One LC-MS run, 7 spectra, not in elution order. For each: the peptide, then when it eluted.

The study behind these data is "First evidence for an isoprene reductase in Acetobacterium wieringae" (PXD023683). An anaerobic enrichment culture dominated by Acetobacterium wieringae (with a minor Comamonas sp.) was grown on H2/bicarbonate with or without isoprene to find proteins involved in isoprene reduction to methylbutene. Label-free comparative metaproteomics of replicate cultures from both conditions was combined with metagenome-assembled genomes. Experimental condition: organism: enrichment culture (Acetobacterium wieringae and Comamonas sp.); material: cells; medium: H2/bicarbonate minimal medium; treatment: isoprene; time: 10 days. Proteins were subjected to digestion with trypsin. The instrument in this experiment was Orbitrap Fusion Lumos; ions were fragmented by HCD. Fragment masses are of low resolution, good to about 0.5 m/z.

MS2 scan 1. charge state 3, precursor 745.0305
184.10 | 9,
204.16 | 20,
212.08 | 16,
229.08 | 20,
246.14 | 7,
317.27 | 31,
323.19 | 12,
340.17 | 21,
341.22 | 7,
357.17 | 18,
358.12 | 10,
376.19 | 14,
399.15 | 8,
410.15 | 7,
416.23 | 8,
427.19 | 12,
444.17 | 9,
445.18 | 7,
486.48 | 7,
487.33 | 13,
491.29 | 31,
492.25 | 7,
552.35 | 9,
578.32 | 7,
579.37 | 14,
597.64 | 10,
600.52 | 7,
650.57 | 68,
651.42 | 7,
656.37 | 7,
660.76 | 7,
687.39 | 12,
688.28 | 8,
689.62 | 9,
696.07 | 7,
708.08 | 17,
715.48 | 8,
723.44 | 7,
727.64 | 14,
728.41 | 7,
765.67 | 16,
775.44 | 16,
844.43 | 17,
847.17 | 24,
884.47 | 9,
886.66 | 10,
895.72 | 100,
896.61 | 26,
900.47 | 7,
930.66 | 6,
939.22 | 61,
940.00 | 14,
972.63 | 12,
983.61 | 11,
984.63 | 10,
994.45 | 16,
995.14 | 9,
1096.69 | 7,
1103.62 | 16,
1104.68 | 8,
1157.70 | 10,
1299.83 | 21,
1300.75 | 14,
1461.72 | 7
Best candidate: NNQSPYDDPVMKEDIAVLGK
How sure: 99%
Interpreted peaks:
184.10 | 9 <none>,
204.16 | 20 <y2>,
212.08 | 16 <b2-NH3>,
229.08 | 20 <b2>,
246.14 | 7 <none>,
317.27 | 31 <y3>,
323.19 | 12 <none>,
340.17 | 21 <b3-NH3>,
341.22 | 7 <none>,
357.17 | 18 <b3>,
358.12 | 10 <none>,
376.19 | 14 <none>,
399.15 | 8 <none>,
410.15 | 7 <b7²⁺>,
416.23 | 8 <y4 or a4>,
427.19 | 12 <b4-NH3>,
444.17 | 9 <b4>,
445.18 | 7 <none>,
486.48 | 7 <none>,
487.33 | 13 <y5>,
491.29 | 31 <none>,
492.25 | 7 <none>,
552.35 | 9 <y10²⁺>,
578.32 | 7 <none>,
579.37 | 14 <none>,
597.64 | 10 <y16³⁺>,
600.52 | 7 <y6>,
650.57 | 68 <y12²⁺>,
651.42 | 7 <none>,
656.37 | 7 <none>,
660.76 | 7 <none>,
687.39 | 12 <none>,
688.28 | 8 <none>,
689.62 | 9 <none>,
696.07 | 7 <none>,
708.08 | 17 <y13²⁺>,
715.48 | 8 <y7>,
723.44 | 7 <none>,
727.64 | 14 <none>,
728.41 | 7 <none>,
765.67 | 16 <y14²⁺>,
775.44 | 16 <none>,
844.43 | 17 <y8>,
847.17 | 24 <y15²⁺>,
884.47 | 9 <none>,
886.66 | 10 <y16-H2O²⁺>,
895.72 | 100 <y16²⁺>,
896.61 | 26 <none>,
900.47 | 7 <b16-H2O²⁺>,
930.66 | 6 <none>,
939.22 | 61 <y17²⁺>,
940.00 | 14 <none>,
972.63 | 12 <y9>,
983.61 | 11 <none>,
984.63 | 10 <none>,
994.45 | 16 <none>,
995.14 | 9 <none>,
1096.69 | 7 <none>,
1103.62 | 16 <y10>,
1104.68 | 8 <y10 iso1>,
1157.70 | 10 <none>,
1299.83 | 21 <y12>,
1300.75 | 14 <y12 iso1>,
1461.72 | 7 <none>
Eluted at 34.4 min

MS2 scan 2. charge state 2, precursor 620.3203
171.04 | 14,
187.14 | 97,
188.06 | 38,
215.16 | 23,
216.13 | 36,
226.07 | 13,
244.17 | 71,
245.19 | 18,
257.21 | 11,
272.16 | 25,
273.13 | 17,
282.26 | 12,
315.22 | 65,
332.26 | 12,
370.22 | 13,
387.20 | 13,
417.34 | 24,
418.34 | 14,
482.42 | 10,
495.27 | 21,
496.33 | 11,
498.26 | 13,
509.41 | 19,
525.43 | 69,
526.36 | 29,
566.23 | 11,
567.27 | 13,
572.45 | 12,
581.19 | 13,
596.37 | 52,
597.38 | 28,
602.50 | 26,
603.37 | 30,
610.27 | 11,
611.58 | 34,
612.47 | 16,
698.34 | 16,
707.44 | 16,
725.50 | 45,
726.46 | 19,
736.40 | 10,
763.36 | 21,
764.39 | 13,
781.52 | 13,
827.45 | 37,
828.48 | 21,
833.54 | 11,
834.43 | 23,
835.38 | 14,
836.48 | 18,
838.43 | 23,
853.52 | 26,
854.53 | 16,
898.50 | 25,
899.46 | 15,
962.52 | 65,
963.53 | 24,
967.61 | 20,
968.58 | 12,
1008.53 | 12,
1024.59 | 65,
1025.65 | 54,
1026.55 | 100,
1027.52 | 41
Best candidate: NTGNQEAPIAPK
How sure: 99%
Interpreted peaks:
171.04 | 14 <none>,
187.14 | 97 <none>,
188.06 | 38 <none>,
215.16 | 23 <none>,
216.13 | 36 <b2>,
226.07 | 13 <none>,
244.17 | 71 <y2>,
245.19 | 18 <none>,
257.21 | 11 <none>,
272.16 | 25 <none>,
273.13 | 17 <b3>,
282.26 | 12 <none>,
315.22 | 65 <y3>,
332.26 | 12 <none>,
370.22 | 13 <b4-NH3>,
387.20 | 13 <b4>,
417.34 | 24 <none>,
418.34 | 14 <none>,
482.42 | 10 <none>,
495.27 | 21 <none>,
496.33 | 11 <none>,
498.26 | 13 <b5-NH3>,
509.41 | 19 <none>,
525.43 | 69 <y5>,
526.36 | 29 <y5 iso1>,
566.23 | 11 <none>,
567.27 | 13 <none>,
572.45 | 12 <none>,
581.19 | 13 <none>,
596.37 | 52 <y6>,
597.38 | 28 <none>,
602.50 | 26 <none>,
603.37 | 30 <none>,
610.27 | 11 <none>,
611.58 | 34 <precursor-H2O²⁺>,
612.47 | 16 <none>,
698.34 | 16 <b7-NH3>,
707.44 | 16 <y7-H2O>,
725.50 | 45 <y7>,
726.46 | 19 <y7 iso1>,
736.40 | 10 <none>,
763.36 | 21 <none>,
764.39 | 13 <none>,
781.52 | 13 <none>,
827.45 | 37 <none>,
828.48 | 21 <none>,
833.54 | 11 <none>,
834.43 | 23 <none>,
835.38 | 14 <none>,
836.48 | 18 <y8-NH3>,
838.43 | 23 <none>,
853.52 | 26 <y8>,
854.53 | 16 <y8 iso1>,
898.50 | 25 <none>,
899.46 | 15 <none>,
962.52 | 65 <none>,
963.53 | 24 <none>,
967.61 | 20 <y9>,
968.58 | 12 <y9 iso1>,
1008.53 | 12 <none>,
1024.59 | 65 <y10>,
1025.65 | 54 <y10 iso1>,
1026.55 | 100 <none>,
1027.52 | 41 <none>
Eluted at 24.5 min

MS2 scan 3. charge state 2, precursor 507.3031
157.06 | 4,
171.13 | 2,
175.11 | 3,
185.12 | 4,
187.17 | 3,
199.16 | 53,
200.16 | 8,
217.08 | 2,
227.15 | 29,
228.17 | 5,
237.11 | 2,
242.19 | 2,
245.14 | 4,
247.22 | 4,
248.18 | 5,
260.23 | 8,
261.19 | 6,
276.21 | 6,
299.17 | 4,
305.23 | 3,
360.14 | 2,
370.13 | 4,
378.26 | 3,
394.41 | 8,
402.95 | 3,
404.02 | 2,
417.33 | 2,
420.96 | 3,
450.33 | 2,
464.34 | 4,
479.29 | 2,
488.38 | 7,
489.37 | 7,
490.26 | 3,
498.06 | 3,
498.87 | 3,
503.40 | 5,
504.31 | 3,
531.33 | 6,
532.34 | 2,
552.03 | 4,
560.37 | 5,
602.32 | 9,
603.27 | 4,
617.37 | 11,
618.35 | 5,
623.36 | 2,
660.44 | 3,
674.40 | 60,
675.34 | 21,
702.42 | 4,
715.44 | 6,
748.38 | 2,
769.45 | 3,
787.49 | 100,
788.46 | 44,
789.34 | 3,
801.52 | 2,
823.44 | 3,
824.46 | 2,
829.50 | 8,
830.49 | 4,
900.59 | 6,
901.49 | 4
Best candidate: IIIGGGPTSAK
How sure: 99%
Interpreted peaks:
157.06 | 4 <none>,
171.13 | 2 <none>,
175.11 | 3 <none>,
185.12 | 4 <none>,
187.17 | 3 <none>,
199.16 | 53 <a2>,
200.16 | 8 <none>,
217.08 | 2 <none>,
227.15 | 29 <b2>,
228.17 | 5 <none>,
237.11 | 2 <none>,
242.19 | 2 <none>,
245.14 | 4 <none>,
247.22 | 4 <none>,
248.18 | 5 <none>,
260.23 | 8 <none>,
261.19 | 6 <none>,
276.21 | 6 <none>,
299.17 | 4 <none>,
305.23 | 3 <y3>,
360.14 | 2 <none>,
370.13 | 4 <none>,
378.26 | 3 <none>,
394.41 | 8 <none>,
402.95 | 3 <none>,
404.02 | 2 <none>,
417.33 | 2 <none>,
420.96 | 3 <none>,
450.33 | 2 <none>,
464.34 | 4 <none>,
479.29 | 2 <none>,
488.38 | 7 <none>,
489.37 | 7 <none>,
490.26 | 3 <none>,
498.06 | 3 <none>,
498.87 | 3 <none>,
503.40 | 5 <y5>,
504.31 | 3 <none>,
531.33 | 6 <none>,
532.34 | 2 <none>,
552.03 | 4 <none>,
560.37 | 5 <y6>,
602.32 | 9 <none>,
603.27 | 4 <none>,
617.37 | 11 <y7>,
618.35 | 5 <y7 iso1>,
623.36 | 2 <none>,
660.44 | 3 <none>,
674.40 | 60 <y8>,
675.34 | 21 <y8 iso1>,
702.42 | 4 <none>,
715.44 | 6 <none>,
748.38 | 2 <none>,
769.45 | 3 <y9-H2O>,
787.49 | 100 <y9>,
788.46 | 44 <y9 iso1>,
789.34 | 3 <none>,
801.52 | 2 <none>,
823.44 | 3 <none>,
824.46 | 2 <none>,
829.50 | 8 <none>,
830.49 | 4 <none>,
900.59 | 6 <y10>,
901.49 | 4 <y10 iso1>
Eluted at 28.2 min

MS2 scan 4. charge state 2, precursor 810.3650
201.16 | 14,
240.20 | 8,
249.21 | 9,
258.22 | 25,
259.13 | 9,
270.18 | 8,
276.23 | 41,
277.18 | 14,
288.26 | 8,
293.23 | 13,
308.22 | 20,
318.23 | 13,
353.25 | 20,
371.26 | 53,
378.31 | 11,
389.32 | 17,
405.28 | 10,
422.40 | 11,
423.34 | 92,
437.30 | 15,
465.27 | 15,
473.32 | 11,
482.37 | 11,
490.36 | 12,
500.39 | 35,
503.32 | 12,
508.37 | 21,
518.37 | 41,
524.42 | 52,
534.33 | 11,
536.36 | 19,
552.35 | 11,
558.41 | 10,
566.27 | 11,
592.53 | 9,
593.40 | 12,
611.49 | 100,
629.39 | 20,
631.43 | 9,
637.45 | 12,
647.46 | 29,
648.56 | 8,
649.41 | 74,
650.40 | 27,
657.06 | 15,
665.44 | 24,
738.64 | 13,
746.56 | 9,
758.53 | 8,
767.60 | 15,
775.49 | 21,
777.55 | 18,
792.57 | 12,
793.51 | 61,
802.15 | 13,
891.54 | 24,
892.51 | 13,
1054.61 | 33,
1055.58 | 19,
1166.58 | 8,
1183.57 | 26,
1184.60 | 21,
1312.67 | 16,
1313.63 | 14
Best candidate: SGYEEYNKPEFEK
How sure: 99%
Interpreted peaks:
201.16 | 14 <none>,
240.20 | 8 <none>,
249.21 | 9 <none>,
258.22 | 25 <y2-H2O>,
259.13 | 9 <none>,
270.18 | 8 <none>,
276.23 | 41 <y2>,
277.18 | 14 <none>,
288.26 | 8 <none>,
293.23 | 13 <none>,
308.22 | 20 <b3>,
318.23 | 13 <none>,
353.25 | 20 <none>,
371.26 | 53 <none>,
378.31 | 11 <none>,
389.32 | 17 <y6²⁺>,
405.28 | 10 <y3-H2O>,
422.40 | 11 <none>,
423.34 | 92 <y3>,
437.30 | 15 <b4>,
465.27 | 15 <none>,
473.32 | 11 <none>,
482.37 | 11 <none>,
490.36 | 12 <none>,
500.39 | 35 <none>,
503.32 | 12 <none>,
508.37 | 21 <none>,
518.37 | 41 <none>,
524.42 | 52 <none>,
534.33 | 11 <y4-H2O>,
536.36 | 19 <none>,
552.35 | 11 <y4>,
558.41 | 10 <none>,
566.27 | 11 <b5>,
592.53 | 9 <y9²⁺>,
593.40 | 12 <none>,
611.49 | 100 <none>,
629.39 | 20 <none>,
631.43 | 9 <y5-H2O>,
637.45 | 12 <none>,
647.46 | 29 <none>,
648.56 | 8 <none>,
649.41 | 74 <y5>,
650.40 | 27 <y5 iso1>,
657.06 | 15 <y10²⁺>,
665.44 | 24 <none>,
738.64 | 13 <y11²⁺>,
746.56 | 9 <none>,
758.53 | 8 <none>,
767.60 | 15 <none>,
775.49 | 21 <none>,
777.55 | 18 <y6>,
792.57 | 12 <none>,
793.51 | 61 <none>,
802.15 | 13 <none>,
891.54 | 24 <y7>,
892.51 | 13 <y7 iso1>,
1054.61 | 33 <y8>,
1055.58 | 19 <y8 iso1>,
1166.58 | 8 <y9-NH3>,
1183.57 | 26 <y9>,
1184.60 | 21 <y9 iso1>,
1312.67 | 16 <y10>,
1313.63 | 14 <y10 iso1>
Eluted at 26.8 min

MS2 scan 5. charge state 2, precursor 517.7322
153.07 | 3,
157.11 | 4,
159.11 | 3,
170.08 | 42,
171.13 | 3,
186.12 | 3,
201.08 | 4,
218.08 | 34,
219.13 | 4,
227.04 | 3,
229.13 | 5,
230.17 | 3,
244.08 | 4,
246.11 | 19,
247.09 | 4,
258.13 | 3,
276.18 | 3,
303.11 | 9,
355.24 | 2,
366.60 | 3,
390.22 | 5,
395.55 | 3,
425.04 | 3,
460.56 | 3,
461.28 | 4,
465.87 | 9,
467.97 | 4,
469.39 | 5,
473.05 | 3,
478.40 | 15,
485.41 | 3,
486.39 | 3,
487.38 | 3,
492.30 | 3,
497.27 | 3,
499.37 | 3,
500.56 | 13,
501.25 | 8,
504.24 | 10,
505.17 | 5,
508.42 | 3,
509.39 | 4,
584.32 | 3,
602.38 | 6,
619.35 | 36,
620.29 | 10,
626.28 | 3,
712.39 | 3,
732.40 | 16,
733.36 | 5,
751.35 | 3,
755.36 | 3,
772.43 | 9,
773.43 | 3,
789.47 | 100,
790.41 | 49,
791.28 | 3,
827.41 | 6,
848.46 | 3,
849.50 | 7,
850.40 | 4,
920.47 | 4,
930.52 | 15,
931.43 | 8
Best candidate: NMGIDNNEK
How sure: 99%
Interpreted peaks:
153.07 | 3 <none>,
157.11 | 4 <none>,
159.11 | 3 <none>,
170.08 | 42 <none>,
171.13 | 3 <none>,
186.12 | 3 <none>,
201.08 | 4 <none>,
218.08 | 34 <a2>,
219.13 | 4 <none>,
227.04 | 3 <none>,
229.13 | 5 <b2-NH3>,
230.17 | 3 <none>,
244.08 | 4 <none>,
246.11 | 19 <b2>,
247.09 | 4 <none>,
258.13 | 3 <y2-H2O>,
276.18 | 3 <y2>,
303.11 | 9 <b3>,
355.24 | 2 <none>,
366.60 | 3 <none>,
390.22 | 5 <y3>,
395.55 | 3 <none>,
425.04 | 3 <none>,
460.56 | 3 <none>,
461.28 | 4 <none>,
465.87 | 9 <none>,
467.97 | 4 <none>,
469.39 | 5 <none>,
473.05 | 3 <none>,
478.40 | 15 <none>,
485.41 | 3 <none>,
486.39 | 3 <none>,
487.38 | 3 <none>,
492.30 | 3 <none>,
497.27 | 3 <none>,
499.37 | 3 <none>,
500.56 | 13 <none>,
501.25 | 8 <none>,
504.24 | 10 <y4>,
505.17 | 5 <y4 iso1>,
508.42 | 3 <none>,
509.39 | 4 <none>,
584.32 | 3 <none>,
602.38 | 6 <none>,
619.35 | 36 <y5>,
620.29 | 10 <y5 iso1>,
626.28 | 3 <none>,
712.39 | 3 <none>,
732.40 | 16 <y6>,
733.36 | 5 <y6 iso1>,
751.35 | 3 <none>,
755.36 | 3 <none>,
772.43 | 9 <y7-NH3>,
773.43 | 3 <y7-NH3 iso1>,
789.47 | 100 <y7>,
790.41 | 49 <y7 iso1>,
791.28 | 3 <none>,
827.41 | 6 <none>,
848.46 | 3 <none>,
849.50 | 7 <none>,
850.40 | 4 <none>,
920.47 | 4 <y8>,
930.52 | 15 <none>,
931.43 | 8 <none>
Eluted at 23.6 min

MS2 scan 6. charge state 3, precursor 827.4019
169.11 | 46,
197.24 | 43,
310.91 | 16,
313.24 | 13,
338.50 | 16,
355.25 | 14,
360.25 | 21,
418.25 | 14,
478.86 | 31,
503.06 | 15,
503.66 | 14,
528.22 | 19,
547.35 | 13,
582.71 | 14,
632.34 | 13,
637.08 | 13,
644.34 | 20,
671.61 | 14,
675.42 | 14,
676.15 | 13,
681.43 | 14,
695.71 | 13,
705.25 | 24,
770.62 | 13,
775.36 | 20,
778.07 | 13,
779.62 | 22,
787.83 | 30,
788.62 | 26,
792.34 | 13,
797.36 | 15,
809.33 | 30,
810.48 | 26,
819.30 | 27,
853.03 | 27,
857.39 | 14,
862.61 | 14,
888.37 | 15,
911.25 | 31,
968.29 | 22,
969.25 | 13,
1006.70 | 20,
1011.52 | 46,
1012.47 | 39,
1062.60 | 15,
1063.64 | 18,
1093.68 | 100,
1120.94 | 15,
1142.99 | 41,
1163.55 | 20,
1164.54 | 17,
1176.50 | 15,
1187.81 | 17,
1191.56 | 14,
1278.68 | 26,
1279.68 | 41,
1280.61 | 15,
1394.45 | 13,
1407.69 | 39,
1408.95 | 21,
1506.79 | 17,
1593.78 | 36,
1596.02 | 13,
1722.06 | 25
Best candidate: VPVYSGGVQSVEDTGGSGEKESVGR
How sure: 99%
Interpreted peaks:
169.11 | 46 <a2>,
197.24 | 43 <b2>,
310.91 | 16 <none>,
313.24 | 13 <y3-H2O>,
338.50 | 16 <y6²⁺>,
355.25 | 14 <none>,
360.25 | 21 <none>,
418.25 | 14 <y4>,
478.86 | 31 <none>,
503.06 | 15 <none>,
503.66 | 14 <none>,
528.22 | 19 <none>,
547.35 | 13 <y5>,
582.71 | 14 <y12²⁺>,
632.34 | 13 <none>,
637.08 | 13 <none>,
644.34 | 20 <none>,
671.61 | 14 <none>,
675.42 | 14 <y6>,
676.15 | 13 <none>,
681.43 | 14 <none>,
695.71 | 13 <none>,
705.25 | 24 <none>,
770.62 | 13 <none>,
775.36 | 20 <none>,
778.07 | 13 <none>,
779.62 | 22 <none>,
787.83 | 30 <none>,
788.62 | 26 <none>,
792.34 | 13 <none>,
797.36 | 15 <y16²⁺>,
809.33 | 30 <none>,
810.48 | 26 <none>,
819.30 | 27 <none>,
853.03 | 27 <none>,
857.39 | 14 <none>,
862.61 | 14 <none>,
888.37 | 15 <none>,
911.25 | 31 <y18²⁺>,
968.29 | 22 <y20²⁺>,
969.25 | 13 <none>,
1006.70 | 20 <none>,
1011.52 | 46 <y21²⁺>,
1012.47 | 39 <none>,
1062.60 | 15 <y11>,
1063.64 | 18 <none>,
1093.68 | 100 <none>,
1120.94 | 15 <none>,
1142.99 | 41 <y23²⁺>,
1163.55 | 20 <y12>,
1164.54 | 17 <y12 iso1>,
1176.50 | 15 <none>,
1187.81 | 17 <none>,
1191.56 | 14 <y24²⁺>,
1278.68 | 26 <y13>,
1279.68 | 41 <none>,
1280.61 | 15 <none>,
1394.45 | 13 <none>,
1407.69 | 39 <y14>,
1408.95 | 21 <none>,
1506.79 | 17 <y15>,
1593.78 | 36 <y16>,
1596.02 | 13 <none>,
1722.06 | 25 <none>
Eluted at 28.6 min

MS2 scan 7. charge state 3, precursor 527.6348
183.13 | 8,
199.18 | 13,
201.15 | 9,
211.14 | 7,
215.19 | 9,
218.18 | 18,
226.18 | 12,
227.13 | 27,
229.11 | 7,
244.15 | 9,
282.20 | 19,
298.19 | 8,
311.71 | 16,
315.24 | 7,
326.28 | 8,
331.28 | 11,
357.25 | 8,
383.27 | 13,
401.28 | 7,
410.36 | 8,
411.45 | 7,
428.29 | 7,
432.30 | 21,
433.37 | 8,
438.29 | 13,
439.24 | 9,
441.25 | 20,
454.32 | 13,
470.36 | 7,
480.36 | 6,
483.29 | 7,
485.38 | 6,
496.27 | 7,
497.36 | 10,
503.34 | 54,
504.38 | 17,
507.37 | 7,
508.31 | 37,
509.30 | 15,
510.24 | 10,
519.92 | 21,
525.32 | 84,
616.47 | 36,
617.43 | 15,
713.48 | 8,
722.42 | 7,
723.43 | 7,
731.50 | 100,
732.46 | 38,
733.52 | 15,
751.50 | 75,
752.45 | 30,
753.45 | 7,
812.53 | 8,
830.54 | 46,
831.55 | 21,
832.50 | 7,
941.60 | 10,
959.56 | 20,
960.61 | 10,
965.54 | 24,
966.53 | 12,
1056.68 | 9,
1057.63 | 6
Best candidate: DKPLAPEVDLATIAK
How sure: 99%
Interpreted peaks:
183.13 | 8 <none>,
199.18 | 13 <none>,
201.15 | 9 <y2-NH3>,
211.14 | 7 <none>,
215.19 | 9 <none>,
218.18 | 18 <y2>,
226.18 | 12 <b2-H2O>,
227.13 | 27 <b2-NH3>,
229.11 | 7 <none>,
244.15 | 9 <b2>,
282.20 | 19 <none>,
298.19 | 8 <none>,
311.71 | 16 <b6²⁺>,
315.24 | 7 <none>,
326.28 | 8 <none>,
331.28 | 11 <y3>,
357.25 | 8 <y7-H2O²⁺>,
383.27 | 13 <none>,
401.28 | 7 <none>,
410.36 | 8 <none>,
411.45 | 7 <none>,
428.29 | 7 <none>,
432.30 | 21 <y4>,
433.37 | 8 <y4 iso1>,
438.29 | 13 <none>,
439.24 | 9 <none>,
441.25 | 20 <none>,
454.32 | 13 <b4>,
470.36 | 7 <none>,
480.36 | 6 <y9²⁺>,
483.29 | 7 <b9²⁺>,
485.38 | 6 <y5-H2O>,
496.27 | 7 <none>,
497.36 | 10 <a5>,
503.34 | 54 <y5>,
504.38 | 17 <y5 iso1>,
507.37 | 7 <b5-H2O>,
508.31 | 37 <b5-NH3>,
509.30 | 15 <b5-NH3 iso1>,
510.24 | 10 <none>,
519.92 | 21 <y10-H2O²⁺>,
525.32 | 84 <b5>,
616.47 | 36 <y6>,
617.43 | 15 <y6 iso1>,
713.48 | 8 <y7-H2O>,
722.42 | 7 <none>,
723.43 | 7 <none>,
731.50 | 100 <y7>,
732.46 | 38 <y7 iso1>,
733.52 | 15 <none>,
751.50 | 75 <b7>,
752.45 | 30 <b7 iso1>,
753.45 | 7 <none>,
812.53 | 8 <y8-H2O>,
830.54 | 46 <y8>,
831.55 | 21 <y8 iso1>,
832.50 | 7 <none>,
941.60 | 10 <y9-H2O>,
959.56 | 20 <y9>,
960.61 | 10 <y9 iso1>,
965.54 | 24 <b9>,
966.53 | 12 <b9 iso1>,
1056.68 | 9 <y10>,
1057.63 | 6 <y10 iso1>
Eluted at 35.0 min